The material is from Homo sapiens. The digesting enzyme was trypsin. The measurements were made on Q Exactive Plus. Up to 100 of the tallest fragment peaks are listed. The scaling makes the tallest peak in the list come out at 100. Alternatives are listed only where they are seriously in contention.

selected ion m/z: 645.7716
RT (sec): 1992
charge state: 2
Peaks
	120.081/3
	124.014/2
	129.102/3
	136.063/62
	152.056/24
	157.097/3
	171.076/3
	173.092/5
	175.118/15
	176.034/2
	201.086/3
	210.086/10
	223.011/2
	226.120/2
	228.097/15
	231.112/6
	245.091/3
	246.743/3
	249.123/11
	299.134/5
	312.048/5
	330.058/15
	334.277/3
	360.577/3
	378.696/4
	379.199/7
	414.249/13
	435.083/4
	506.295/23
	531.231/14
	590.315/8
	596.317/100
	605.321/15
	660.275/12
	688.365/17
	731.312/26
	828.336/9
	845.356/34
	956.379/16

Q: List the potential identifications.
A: GSTAENAEY[Phospho]LR [99%]

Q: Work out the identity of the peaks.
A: 175.118 (y1) | 531.231 (y3) | 660.275 (y4) | 731.312 (y5) | 845.356 (y6) | 956.379 (y7-H2O) | 228.097 (b3-H2O) | 299.134 (b4-H2O)

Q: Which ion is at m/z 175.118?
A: What appears at m/z 175.118 is y1, namely the last residue (R), charge 1+.

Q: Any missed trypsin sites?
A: None.

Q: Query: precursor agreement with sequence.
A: Referenced to the computed m/z of 645.7717, the error is -0.2 ppm.